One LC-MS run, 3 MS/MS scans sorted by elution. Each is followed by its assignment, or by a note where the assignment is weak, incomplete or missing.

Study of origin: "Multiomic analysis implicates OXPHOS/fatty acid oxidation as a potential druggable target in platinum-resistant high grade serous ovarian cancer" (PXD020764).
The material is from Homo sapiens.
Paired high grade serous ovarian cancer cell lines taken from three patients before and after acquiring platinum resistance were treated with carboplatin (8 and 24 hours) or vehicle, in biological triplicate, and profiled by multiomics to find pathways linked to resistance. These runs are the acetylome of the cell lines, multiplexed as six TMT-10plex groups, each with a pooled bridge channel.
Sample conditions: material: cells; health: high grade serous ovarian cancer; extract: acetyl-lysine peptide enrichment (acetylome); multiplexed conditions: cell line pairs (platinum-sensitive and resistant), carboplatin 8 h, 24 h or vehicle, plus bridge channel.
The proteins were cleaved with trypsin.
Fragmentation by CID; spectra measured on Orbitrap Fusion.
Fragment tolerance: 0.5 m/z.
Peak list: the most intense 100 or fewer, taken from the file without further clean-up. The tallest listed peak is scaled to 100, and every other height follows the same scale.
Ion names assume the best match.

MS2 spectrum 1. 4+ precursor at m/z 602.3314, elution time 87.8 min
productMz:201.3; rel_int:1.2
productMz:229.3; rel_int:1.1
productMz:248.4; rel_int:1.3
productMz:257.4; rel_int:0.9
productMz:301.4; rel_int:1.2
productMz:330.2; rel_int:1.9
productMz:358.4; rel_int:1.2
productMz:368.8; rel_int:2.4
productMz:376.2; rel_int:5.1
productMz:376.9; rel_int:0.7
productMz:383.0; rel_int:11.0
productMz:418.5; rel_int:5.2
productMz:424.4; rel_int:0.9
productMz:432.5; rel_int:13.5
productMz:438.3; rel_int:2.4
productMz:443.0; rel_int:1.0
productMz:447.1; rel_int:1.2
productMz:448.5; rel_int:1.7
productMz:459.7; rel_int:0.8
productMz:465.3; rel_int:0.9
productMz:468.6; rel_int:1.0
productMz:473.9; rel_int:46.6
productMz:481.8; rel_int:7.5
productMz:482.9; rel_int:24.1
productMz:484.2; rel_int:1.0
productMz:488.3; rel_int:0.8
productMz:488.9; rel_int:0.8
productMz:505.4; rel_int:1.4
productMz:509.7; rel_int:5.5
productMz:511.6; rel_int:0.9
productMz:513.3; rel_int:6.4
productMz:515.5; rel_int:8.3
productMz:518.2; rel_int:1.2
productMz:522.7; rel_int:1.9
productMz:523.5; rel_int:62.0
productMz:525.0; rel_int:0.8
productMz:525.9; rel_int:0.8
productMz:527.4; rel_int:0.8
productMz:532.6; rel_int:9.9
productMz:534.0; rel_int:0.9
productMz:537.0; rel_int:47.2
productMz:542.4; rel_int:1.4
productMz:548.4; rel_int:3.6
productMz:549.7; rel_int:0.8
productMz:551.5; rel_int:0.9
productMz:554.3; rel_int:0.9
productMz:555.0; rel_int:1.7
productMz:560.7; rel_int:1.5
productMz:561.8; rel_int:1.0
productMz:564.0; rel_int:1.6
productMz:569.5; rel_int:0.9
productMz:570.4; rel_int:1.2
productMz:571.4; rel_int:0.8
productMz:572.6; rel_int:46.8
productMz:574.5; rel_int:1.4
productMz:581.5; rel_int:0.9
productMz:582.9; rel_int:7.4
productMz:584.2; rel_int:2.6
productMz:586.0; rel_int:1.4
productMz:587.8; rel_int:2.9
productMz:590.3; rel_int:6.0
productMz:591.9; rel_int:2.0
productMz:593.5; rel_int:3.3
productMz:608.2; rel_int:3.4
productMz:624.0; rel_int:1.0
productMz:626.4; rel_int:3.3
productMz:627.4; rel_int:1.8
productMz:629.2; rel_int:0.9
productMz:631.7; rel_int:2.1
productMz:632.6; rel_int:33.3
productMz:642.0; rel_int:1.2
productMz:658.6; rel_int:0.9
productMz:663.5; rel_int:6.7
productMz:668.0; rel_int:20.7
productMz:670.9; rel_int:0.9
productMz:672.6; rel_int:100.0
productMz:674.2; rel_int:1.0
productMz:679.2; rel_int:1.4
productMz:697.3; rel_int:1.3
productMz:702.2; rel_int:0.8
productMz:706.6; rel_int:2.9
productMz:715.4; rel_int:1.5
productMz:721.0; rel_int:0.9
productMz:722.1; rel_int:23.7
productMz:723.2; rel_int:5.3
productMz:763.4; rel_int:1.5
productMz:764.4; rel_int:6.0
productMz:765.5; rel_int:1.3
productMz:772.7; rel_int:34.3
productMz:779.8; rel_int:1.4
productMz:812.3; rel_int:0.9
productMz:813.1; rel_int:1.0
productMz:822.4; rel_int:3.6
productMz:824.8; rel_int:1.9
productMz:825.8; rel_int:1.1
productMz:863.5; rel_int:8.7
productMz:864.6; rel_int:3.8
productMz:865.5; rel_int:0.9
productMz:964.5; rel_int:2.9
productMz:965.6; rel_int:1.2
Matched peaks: 376.2 is y1 +K(+229.16), 513.3 is y2 +H, 626.4 is y3 +L, 537.0 is y6^2 +PYW, 572.6 is y7^2 +A, 672.6 is y9^2 +EA, 722.1 is y10^2 +V, 772.7 is y11^2 +T, 515.5 is y11^3, 438.3 is b2 +(+229.16)-HA, 764.4 is b4 +YY, 383.0 is b4^2, 863.5 is b5 +V, 432.5 is b5^2, 964.5 is b6 +T, 482.9 is b6^2, 532.6 is b7^2 +V, 632.6 is b9^2 +EA, 668.0 is b10^2 +A, 587.8 is b8-H2O^2, 627.4 is y3 13C, 765.5 is b4 13C, 864.6 is b5 13C, 965.6 is b6 13C
Proposed peptides:
* (+229.16)-HAYYVTVEAAPYWLHK(+229.16), probability 99%
Chemical formula: C111[13C]8H170N24[15N]2O27
Share of listed intensity explained: 63%
Taxon: Homo sapiens

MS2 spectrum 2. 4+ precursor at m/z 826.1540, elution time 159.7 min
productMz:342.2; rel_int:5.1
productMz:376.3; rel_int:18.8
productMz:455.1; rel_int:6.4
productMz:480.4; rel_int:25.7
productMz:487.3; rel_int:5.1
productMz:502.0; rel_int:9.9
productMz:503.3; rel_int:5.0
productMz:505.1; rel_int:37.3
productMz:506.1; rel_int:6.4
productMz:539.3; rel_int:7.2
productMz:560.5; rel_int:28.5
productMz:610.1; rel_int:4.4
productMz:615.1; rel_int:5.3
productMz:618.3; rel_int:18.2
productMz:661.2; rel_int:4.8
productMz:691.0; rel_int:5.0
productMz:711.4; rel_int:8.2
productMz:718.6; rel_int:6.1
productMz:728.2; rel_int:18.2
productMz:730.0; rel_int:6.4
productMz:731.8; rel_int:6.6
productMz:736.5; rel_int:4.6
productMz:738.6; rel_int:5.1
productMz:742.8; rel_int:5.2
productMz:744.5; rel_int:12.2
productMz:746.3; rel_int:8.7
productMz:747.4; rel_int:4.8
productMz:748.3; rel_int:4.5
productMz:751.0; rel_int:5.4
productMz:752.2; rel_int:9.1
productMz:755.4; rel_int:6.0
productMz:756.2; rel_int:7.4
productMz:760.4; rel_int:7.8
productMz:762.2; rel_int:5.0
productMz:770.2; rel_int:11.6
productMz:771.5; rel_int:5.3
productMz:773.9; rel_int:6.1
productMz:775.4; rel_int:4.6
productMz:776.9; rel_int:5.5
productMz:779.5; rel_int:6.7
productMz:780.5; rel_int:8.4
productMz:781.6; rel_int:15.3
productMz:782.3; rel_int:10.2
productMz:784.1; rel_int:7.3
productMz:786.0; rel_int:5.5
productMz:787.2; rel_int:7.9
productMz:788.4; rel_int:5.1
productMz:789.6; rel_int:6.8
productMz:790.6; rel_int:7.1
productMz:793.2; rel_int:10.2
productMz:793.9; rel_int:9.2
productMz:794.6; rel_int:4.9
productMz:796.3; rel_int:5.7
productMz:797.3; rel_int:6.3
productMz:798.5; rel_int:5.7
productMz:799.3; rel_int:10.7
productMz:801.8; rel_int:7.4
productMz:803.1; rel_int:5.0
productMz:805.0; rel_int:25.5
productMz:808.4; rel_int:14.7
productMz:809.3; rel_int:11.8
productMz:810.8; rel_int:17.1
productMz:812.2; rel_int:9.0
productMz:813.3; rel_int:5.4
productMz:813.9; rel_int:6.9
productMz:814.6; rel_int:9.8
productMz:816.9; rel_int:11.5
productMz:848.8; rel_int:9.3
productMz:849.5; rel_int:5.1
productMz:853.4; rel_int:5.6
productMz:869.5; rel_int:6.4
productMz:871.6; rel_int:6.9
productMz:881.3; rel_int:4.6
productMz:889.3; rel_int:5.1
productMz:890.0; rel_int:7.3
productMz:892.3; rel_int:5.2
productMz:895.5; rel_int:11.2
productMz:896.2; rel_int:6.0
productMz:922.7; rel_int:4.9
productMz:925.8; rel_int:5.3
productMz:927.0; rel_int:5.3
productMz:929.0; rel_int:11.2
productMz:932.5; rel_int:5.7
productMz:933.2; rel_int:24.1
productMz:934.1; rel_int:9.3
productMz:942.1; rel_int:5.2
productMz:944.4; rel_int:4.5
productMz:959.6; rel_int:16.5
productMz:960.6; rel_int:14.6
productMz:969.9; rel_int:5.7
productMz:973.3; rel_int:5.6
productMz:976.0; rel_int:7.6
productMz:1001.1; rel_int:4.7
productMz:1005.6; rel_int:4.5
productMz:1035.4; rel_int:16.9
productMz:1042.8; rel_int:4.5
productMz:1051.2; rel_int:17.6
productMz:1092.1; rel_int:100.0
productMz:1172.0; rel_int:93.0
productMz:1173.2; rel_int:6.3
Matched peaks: 376.3 is y1 +K(+229.16), 505.1 is y2 +E, 618.3 is y3 +L, 959.6 is y6 +PDE, 480.4 is y6^2, 560.5 is y7^2 +C(+57.02), 944.4 is b6, 780.5 is b11^2, 848.8 is b12^2 +H, 929.0 is b13^2 +C(+57.02), 1035.4 is b15^2 +PD, 1172.0 is b17^2 +IC(+57.02), 506.1 is y2 13C
Proposed peptides:
* (+229.16)-GQWVLMYFGFTHC(+57.02)PDIC(+57.02)PDELEK(+229.16) isolated at M+1, probability 98%
Chemical formula: C145[13C]8H224N32[15N]2O41S3
Share of listed intensity explained: 28%
Taxon: Homo sapiens

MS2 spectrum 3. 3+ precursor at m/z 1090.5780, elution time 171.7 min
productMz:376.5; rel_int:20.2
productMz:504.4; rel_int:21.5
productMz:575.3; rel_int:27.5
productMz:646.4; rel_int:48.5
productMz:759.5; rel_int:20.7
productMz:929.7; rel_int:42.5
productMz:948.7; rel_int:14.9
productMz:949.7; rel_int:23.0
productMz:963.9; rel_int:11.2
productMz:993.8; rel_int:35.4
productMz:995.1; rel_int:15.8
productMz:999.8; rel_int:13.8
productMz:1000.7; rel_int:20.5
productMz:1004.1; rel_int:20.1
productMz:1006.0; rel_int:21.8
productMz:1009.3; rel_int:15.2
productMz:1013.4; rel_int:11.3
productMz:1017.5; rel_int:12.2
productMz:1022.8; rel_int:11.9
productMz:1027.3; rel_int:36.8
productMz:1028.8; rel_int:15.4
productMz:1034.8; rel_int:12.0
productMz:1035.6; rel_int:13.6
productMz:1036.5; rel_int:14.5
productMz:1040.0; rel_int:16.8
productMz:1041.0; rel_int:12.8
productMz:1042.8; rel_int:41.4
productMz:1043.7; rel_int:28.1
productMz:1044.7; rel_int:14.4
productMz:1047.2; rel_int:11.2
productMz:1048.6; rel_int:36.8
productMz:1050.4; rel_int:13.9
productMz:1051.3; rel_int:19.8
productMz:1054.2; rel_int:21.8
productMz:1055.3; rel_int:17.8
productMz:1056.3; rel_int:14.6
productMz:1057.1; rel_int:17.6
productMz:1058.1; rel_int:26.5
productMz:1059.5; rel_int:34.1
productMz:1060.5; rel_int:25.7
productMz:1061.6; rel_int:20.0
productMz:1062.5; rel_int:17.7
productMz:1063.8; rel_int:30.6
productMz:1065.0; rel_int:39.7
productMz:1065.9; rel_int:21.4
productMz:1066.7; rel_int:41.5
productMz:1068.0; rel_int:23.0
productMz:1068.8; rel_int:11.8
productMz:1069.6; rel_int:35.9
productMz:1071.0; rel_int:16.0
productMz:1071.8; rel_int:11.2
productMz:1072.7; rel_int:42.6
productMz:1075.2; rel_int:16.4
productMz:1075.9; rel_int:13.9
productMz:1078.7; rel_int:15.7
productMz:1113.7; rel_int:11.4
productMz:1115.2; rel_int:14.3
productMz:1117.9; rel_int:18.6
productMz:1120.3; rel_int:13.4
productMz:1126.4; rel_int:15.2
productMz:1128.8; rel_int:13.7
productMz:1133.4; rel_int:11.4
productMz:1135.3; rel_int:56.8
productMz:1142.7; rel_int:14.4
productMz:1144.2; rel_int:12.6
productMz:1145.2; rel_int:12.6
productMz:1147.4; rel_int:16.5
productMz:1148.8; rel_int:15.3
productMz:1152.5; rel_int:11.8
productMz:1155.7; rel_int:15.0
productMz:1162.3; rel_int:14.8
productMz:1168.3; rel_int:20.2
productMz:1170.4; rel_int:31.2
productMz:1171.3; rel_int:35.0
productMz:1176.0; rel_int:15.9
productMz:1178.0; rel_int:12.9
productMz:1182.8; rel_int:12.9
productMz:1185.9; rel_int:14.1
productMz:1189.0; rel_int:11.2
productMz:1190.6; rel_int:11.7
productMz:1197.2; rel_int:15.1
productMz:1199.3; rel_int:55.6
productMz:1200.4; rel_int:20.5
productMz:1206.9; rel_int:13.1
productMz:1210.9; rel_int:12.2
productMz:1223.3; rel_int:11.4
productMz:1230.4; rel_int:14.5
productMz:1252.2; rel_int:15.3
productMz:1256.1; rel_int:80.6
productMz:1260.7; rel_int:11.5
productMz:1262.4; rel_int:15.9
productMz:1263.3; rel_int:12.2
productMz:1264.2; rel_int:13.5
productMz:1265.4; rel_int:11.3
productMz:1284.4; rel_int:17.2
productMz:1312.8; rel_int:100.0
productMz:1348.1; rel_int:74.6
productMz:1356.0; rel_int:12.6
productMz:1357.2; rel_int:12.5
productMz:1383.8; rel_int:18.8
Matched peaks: 504.4 is y2 +QK(+229.16), 575.3 is y3 +A, 646.4 is y4 +A, 759.5 is y5 +L, 929.7 is y7 +GL, 1000.7 is y8 +A, 1113.7 is y9 +L, 993.8 is b15^2, 1135.3 is b18^2 +VAL, 1171.3 is b19^2 +A, 1199.3 is b20^2 +G, 1256.1 is b21^2 +L, 1312.8 is b22^2 +L, 1348.1 is b23^2 +A, 1383.8 is b24^2 +A
Proposed peptides:
* (+229.16)-EK(+42.01)YC(+57.02)TFN(+0.98)DDIQGTAAVALAGLLAAQK(+229.16), probability 65%
* (+229.16)-EK(+42.01)YC(+57.02)TFNDDIQ(+0.98)GTAAVALAGLLAAQK(+229.16), probability 25%
Taxon: Homo sapiens